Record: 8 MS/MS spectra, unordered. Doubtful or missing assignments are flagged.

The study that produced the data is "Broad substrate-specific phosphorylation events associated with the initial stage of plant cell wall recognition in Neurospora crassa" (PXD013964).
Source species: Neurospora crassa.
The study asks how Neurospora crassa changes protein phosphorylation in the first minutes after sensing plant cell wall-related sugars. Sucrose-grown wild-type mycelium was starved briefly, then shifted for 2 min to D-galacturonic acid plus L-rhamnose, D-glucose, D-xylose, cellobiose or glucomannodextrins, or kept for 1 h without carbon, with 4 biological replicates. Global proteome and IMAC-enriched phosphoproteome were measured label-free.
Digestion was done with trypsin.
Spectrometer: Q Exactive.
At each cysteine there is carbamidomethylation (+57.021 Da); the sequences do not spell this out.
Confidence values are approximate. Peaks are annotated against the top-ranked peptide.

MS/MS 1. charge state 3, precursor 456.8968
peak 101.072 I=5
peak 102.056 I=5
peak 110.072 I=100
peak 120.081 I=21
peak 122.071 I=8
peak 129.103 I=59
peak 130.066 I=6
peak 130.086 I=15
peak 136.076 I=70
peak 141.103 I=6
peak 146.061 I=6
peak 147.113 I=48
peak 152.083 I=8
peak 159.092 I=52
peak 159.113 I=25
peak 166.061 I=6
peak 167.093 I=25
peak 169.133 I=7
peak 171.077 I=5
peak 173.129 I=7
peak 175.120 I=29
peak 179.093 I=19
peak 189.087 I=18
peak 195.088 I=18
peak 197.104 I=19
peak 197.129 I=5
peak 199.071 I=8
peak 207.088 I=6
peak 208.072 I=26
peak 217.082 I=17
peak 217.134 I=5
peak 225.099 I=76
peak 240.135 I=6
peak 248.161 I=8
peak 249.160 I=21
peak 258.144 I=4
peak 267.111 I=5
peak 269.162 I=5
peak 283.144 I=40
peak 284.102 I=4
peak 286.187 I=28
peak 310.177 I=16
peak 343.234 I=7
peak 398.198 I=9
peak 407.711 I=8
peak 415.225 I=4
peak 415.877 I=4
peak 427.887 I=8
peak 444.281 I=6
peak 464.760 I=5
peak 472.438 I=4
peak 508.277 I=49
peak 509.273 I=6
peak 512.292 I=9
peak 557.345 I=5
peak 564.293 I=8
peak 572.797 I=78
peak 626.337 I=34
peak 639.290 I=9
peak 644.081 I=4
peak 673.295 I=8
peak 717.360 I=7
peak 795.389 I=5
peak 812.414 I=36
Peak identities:
286.187,y(2)
415.225,y(6)++
464.760,y(7)++
508.277,y(8)++
572.797,y(9)++
427.887,y(10)+++
225.099,b(2)
269.162,y(2)-NH3
512.292,y(4)-NH3
626.337,y(5)-NH3
812.414,y(6)-NH3
207.088,b(2)-H2O
197.104,a(2)
189.087,internal ES-CO
199.071,internal ES-H2O
217.082,internal ES
267.111,internal HE
102.056,imm(E)
110.072,imm(H)
159.092,imm(W)
Putative peptide: SHESVWNSRPR[Methyl]
Confidence: outside chance, 20%
Alternatives: SHESVWNSR[Methyl]PR - outside chance, 20%; another sequence or form - uncertain, 60%
The peaks do not settle the modification site.
Neutral mass: 1367.669 Da

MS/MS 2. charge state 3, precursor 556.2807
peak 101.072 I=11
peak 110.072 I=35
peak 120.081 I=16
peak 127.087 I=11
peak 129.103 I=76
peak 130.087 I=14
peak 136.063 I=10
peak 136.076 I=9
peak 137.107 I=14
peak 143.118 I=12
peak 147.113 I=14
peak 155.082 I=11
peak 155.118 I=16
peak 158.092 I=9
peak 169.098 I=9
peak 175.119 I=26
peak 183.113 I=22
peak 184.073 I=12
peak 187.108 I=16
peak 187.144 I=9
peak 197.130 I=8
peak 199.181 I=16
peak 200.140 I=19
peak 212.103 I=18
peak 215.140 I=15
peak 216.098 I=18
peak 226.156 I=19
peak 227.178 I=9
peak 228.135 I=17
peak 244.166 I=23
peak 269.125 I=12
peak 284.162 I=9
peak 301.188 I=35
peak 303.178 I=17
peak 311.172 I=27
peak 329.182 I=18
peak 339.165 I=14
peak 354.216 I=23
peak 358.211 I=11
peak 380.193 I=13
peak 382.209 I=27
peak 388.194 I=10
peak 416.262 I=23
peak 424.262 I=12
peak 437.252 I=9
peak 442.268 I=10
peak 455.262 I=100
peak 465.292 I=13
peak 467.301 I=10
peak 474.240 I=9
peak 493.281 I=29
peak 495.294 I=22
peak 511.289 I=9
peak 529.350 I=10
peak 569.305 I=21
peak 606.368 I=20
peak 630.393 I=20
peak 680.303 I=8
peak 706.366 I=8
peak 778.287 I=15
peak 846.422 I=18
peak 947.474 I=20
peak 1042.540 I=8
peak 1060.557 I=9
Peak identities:
175.119,y(1)
303.178,y(2)
416.262,y(3)
947.474,y(8)
474.240,y(8)++
1060.557,y(9)
158.092,y(1)-NH3
1042.540,y(9)-H2O
101.072,imm(Q)
Putative peptide: TTTQSSIDDTVTLQR selected as M+1
Confidence: favoured, 75%
Alternatives: another sequence or form - outside chance, 25%
Neutral mass: 1665.820 Da (M+1 peak)

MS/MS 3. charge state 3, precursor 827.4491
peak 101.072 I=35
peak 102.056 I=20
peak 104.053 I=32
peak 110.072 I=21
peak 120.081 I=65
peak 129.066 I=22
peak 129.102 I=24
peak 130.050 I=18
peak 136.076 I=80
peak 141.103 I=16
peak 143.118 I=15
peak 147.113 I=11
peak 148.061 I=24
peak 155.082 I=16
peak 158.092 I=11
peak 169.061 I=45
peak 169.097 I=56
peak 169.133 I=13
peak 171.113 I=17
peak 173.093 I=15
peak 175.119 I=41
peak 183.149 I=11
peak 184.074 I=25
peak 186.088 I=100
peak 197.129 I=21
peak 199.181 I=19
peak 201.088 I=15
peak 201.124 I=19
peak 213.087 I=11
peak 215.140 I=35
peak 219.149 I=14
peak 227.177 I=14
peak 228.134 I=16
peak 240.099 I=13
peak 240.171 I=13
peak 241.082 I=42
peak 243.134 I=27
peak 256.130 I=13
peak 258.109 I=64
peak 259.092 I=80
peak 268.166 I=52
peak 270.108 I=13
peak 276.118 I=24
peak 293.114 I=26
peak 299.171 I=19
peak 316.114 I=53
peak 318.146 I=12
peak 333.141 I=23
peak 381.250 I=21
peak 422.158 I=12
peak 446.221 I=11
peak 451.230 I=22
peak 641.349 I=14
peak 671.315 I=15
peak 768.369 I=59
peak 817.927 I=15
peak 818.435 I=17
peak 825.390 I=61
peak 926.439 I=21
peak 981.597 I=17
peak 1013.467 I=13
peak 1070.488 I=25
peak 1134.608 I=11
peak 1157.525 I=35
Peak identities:
148.061,y(1)
276.118,y(2)
333.141,y(3)
446.221,y(4)
243.134,b(2)
1134.608,b(10)
641.349,b(11)++
130.050,y(1)-H2O
258.109,y(2)-H2O
259.092,y(2)-NH3
316.114,y(3)-NH3
817.927,b(15)-H2O++
818.435,b(15)-NH3++
102.056,a(1)
215.140,a(2)
256.130,internal SPA
268.166,internal PAV
299.171,internal LGQ
381.250,internal PAVL
101.072,imm(Q)
110.072,imm(H)
120.081,imm(F)
Putative peptide: ELLGHKVDLEFVQGSPAVLLGQE selected as M+2
Confidence: probable, 90%
Alternatives: none
PTMs: none
Bond coverage: 7 of 22
Neutral mass: 2479.325 Da (M+2 peak)
Stretches of unproven order: E1-L2, L3-E10, V12-L19

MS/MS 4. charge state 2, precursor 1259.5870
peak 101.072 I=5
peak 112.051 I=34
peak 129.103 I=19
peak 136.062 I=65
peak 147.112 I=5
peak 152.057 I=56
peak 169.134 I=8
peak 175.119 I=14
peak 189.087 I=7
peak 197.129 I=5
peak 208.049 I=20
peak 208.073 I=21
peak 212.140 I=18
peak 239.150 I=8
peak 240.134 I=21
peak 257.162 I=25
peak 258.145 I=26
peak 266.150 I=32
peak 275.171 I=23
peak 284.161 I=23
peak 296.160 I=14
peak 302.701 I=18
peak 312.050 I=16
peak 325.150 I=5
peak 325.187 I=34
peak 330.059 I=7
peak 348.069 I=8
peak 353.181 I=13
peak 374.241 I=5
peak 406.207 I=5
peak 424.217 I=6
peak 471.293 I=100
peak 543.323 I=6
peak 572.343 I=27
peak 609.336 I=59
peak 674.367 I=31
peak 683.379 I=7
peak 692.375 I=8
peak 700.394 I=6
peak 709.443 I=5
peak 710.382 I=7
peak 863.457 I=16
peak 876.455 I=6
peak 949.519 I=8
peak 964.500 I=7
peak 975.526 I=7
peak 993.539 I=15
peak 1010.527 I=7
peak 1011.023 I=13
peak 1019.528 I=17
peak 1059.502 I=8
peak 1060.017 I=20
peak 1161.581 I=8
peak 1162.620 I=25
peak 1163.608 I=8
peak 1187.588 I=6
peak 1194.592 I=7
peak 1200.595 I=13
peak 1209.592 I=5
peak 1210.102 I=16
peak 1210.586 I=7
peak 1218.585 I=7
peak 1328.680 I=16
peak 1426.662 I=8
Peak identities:
147.112,y(1)
275.171,y(2)
374.241,y(3)
471.293,y(4)
572.343,y(5)
700.394,y(6)
863.457,y(7)
964.500,y(8)
1162.620,y(10)
1426.662,y(12)
129.103,y(1)-H2O
257.162,y(2)-H2O
258.145,y(2)-NH3
683.379,y(6)-NH3
1328.680,y(12)-H3PO4
1019.528,y(20)-H3PO4++
1059.502,y(20)-H2O++
1060.017,y(20)-NH3++
284.161,b(3)-H3PO4
993.539,b(11)-H3PO4
1210.102,p-H3PO4++
266.150,internal PPA
325.187,internal PVQ
353.181,internal PPAS
424.217,internal PPASA
101.072,imm(Q)
Putative peptide: TS[Phospho]LPPASAGKTPS[Phospho]PTTYQTPVQK selected as M+1
Confidence: uncertain, 45%
Alternatives: T[Phospho]SLPPASAGKTPS[Phospho]PTTYQTPVQK selected as M+1 - outside chance, 30%; TSLPPASAGKT[Phospho]PS[Phospho]PTTYQTPVQK selected as M+1 - outside chance, 20%
The peaks do not settle the modification site.
Neutral mass: 2517.159 Da (M+1 peak)

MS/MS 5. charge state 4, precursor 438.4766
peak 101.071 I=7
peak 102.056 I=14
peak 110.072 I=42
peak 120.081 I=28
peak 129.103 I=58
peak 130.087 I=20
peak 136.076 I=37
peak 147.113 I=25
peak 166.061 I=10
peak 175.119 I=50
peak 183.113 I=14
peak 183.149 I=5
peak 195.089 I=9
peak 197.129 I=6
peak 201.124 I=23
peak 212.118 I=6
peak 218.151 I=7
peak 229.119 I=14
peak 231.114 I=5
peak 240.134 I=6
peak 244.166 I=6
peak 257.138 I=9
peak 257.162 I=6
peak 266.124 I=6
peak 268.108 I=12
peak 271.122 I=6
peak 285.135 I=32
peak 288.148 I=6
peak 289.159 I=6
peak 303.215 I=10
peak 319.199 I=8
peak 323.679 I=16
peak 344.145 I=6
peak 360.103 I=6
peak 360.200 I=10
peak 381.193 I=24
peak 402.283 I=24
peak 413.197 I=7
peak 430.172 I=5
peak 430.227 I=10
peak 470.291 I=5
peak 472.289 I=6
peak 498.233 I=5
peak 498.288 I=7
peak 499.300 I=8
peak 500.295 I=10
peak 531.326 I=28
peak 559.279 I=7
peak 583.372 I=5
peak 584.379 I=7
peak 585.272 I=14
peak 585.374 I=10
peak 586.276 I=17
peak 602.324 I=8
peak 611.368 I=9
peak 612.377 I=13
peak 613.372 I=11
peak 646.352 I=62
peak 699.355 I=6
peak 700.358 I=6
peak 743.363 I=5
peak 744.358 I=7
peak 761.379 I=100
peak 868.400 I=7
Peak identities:
147.113,y(1)
218.151,y(2)
319.199,y(3)
868.400,y(7)
129.103,y(1)-H2O
130.087,y(1)-NH3
201.124,y(2)-NH3
430.227,y(4)-H2O
559.279,y(5)-NH3
743.363,y(12)-H2O++
101.071,imm(Q)
102.056,imm(E)
110.072,imm(H)
120.081,imm(F)
136.076,imm(Y)
Putative peptide: VFHQLEKYEQETAK selected as M+1
Confidence: probable, 85%
Alternatives: another sequence or form - outside chance, 15%
PTMs: none
Bond coverage: 4 of 13
Neutral mass: 1749.877 Da (M+1 peak)
Stretches of unproven order: V1-K7, Y8-E11

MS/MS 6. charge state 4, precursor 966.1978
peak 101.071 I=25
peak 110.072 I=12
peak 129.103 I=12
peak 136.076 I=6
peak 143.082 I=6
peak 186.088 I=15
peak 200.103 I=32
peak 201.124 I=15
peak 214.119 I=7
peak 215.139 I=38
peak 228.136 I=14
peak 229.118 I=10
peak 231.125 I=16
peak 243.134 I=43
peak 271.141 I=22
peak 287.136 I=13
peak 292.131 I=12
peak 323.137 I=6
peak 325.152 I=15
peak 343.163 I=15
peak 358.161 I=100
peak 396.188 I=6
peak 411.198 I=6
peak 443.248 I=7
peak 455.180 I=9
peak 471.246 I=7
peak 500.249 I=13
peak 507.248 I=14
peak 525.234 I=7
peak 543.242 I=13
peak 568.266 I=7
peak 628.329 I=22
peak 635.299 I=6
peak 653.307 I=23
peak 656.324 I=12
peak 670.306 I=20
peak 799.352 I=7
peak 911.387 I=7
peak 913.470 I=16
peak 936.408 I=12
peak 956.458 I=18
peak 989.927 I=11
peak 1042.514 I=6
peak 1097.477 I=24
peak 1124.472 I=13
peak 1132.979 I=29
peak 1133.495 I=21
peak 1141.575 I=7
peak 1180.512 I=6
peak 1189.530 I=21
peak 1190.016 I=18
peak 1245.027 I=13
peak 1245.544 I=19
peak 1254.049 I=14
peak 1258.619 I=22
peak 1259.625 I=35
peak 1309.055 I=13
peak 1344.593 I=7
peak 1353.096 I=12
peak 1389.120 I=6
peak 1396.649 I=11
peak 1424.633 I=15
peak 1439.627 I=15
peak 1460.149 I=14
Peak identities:
670.306,y(6)
799.352,y(7)
936.408,y(8)
1439.627,y(13)
989.927,y(18)++
1097.477,y(20)++
1132.979,y(21)++
1189.530,y(22)++
1254.049,y(23)++
1389.120,y(26)++
1424.633,y(27)++
1460.149,y(28)++
243.134,b(2)
358.161,b(3)
471.246,b(4)
656.324,b(6)
129.103,y(1)-H2O
1124.472,y(21)-NH3++
1180.512,y(22)-H2O++
1245.027,y(23)-H2O++
1245.544,y(23)-NH3++
1309.055,y(24)-H2O++
1344.593,y(25)-H2O++
568.266,b(5)-NH3
215.139,a(2)
443.248,a(4)
628.329,a(6)
143.082,internal AA
186.088,internal NA
200.103,internal AQ
201.124,internal DL-CO
214.119,internal AAA
228.136,internal LN
229.118,internal DL
271.141,internal AQA
287.136,internal SAQ
343.163,internal DLN
101.071,imm(Q)
110.072,imm(H)
Putative peptide: IEDLNASAQAAAAQQ[Deamidated]LASQSAEHDHAGHTHEHEEAGK selected as M+1
Confidence: favoured, 65%
Alternatives: IEDLNASAQAAAAQ[Deamidated]QLASQSAEHDHAGHTHEHEEAGK selected as M+1 - outside chance, 10%; IEDLNASAQAAAAQQLASQSAEHDHAGHTHEHEEAGK selected as M+2 - outside chance, 10%; IEDLNASAQAAAAQQLASQ[Deamidated]SAEHDHAGHTHEHEEAGK selected as M+1 - outside chance, 5%
A deamidated peptide is hard to tell from a heavier isotope of the unmodified one.
Neutral mass: 3860.762 Da (M+1 peak)

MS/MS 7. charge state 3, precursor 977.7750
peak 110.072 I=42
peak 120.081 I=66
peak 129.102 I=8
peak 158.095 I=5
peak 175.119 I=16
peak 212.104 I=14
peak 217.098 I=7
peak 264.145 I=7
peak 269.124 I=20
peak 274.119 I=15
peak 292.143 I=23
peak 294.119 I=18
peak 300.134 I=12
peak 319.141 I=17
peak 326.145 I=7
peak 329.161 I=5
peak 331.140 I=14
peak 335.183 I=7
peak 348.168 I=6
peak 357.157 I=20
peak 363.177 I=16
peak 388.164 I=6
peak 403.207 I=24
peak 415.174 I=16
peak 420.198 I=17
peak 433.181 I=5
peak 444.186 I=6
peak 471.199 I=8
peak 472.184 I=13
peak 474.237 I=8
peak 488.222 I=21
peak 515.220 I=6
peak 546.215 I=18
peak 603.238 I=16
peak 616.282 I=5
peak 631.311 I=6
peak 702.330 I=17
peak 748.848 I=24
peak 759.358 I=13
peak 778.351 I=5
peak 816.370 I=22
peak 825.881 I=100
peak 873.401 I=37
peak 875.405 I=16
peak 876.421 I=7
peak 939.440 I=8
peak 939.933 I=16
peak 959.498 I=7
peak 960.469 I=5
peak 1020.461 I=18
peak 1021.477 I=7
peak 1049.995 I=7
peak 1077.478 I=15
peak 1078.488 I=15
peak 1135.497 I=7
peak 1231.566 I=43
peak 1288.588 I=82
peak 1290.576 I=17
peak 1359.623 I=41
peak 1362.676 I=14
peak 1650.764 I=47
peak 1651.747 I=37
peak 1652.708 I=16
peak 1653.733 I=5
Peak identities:
175.119,y(1)
403.207,y(5)
474.237,y(6)
702.330,y(8)
759.358,y(9)
816.370,y(10)
873.401,y(11)
1020.461,y(12)
1077.478,y(13)
1231.566,y(15)
616.282,y(15)++
1288.588,y(16)
1359.623,y(17)
748.848,y(18)++
1650.764,y(20)
825.881,y(20)++
875.405,y(21)++
939.440,y(23)++
319.141,b(4)
433.181,b(6)
158.095,y(1)-NH3
329.161,y(4)-NH3
415.174,b(6)-H2O
546.215,b(7)-H2O
603.238,b(8)-H2O
212.104,internal PN
269.124,internal GPN
292.143,internal PGH
326.145,internal GPNG
357.157,internal GPMA
363.177,internal PGHA
420.198,internal PGHAG
471.199,internal PMAGGG
110.072,imm(H)
120.081,imm(F)
1078.488,y(13) isotope
Putative peptide: GGFGGGMGPNGYGAVPGHAGPGGFGGGPMAGGGGR selected as M+2
Confidence: favoured, 75%
Alternatives: GGFGGGMGPN[Deamidated]GYGAVPGHAGPGGFGGGPMAGGGGR selected as M+1 - outside chance, 20%
A deamidated peptide is hard to tell from a heavier isotope of the unmodified one.
Neutral mass: 2930.303 Da (M+2 peak)

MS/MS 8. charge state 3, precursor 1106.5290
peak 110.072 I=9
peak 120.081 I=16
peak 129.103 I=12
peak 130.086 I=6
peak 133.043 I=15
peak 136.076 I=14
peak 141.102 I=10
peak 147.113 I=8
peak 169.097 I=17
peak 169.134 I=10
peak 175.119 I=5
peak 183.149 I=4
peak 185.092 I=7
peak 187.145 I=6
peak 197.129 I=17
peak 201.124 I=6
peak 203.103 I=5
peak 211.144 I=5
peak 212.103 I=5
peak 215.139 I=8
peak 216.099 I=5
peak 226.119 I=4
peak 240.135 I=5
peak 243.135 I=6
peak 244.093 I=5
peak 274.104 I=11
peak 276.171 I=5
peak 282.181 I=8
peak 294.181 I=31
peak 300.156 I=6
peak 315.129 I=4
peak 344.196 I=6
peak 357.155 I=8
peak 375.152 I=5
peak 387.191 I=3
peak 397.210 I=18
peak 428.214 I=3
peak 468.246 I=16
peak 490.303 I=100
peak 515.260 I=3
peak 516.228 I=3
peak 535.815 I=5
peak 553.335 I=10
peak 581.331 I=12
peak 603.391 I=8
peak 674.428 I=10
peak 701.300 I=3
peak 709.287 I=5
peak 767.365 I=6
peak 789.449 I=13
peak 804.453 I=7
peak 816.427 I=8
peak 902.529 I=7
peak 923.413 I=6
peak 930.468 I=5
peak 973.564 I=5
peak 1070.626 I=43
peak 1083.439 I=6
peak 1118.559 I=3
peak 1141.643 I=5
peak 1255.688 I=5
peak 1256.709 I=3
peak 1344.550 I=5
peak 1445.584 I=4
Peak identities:
147.113,y(1)
294.181,y(2)
197.129,y(3)++
490.303,y(4)
603.391,y(5)
674.428,y(6)
789.449,y(7)
902.529,y(8)
973.564,y(9)
1070.626,y(10)
535.815,y(10)++
1141.643,y(11)
1255.688,y(12)
215.139,b(2)
923.413,b(8)
1083.439,b(9)
1344.550,b(11)
1445.584,b(12)
129.103,y(1)-H2O
130.086,y(1)-NH3
276.171,y(2)-H2O
357.155,b(3)-H2O
187.145,a(2)
141.102,internal AP-CO
169.097,internal AP
183.149,internal LP-CO
185.092,internal TT-H2O
203.103,internal TT
211.144,internal LP
216.099,internal NT
240.135,internal APA
243.135,internal IE
244.093,internal EN
274.104,internal TGD
282.181,internal PAL
300.156,internal ALD
315.129,internal ENA
344.196,internal PVF
375.152,internal TTGD
397.210,internal PALD
428.214,internal IENA
468.246,internal PALDA
581.331,internal PALDAL
709.287,internal PWHGAC
110.072,imm(H)
120.081,imm(F)
133.043,imm(C(cam))
Putative peptide: LTCPWHGACFNTTTGDIENAPALDALPVFK selected as M+1
Confidence: probable, 95%
Alternatives: none
PTMs: only the fixed ones
Bond coverage: 17 of 29
Neutral mass: 3316.565 Da (M+1 peak)
Stretches of unproven order: L1-T2, C3-A8, F10-N11, T13-E18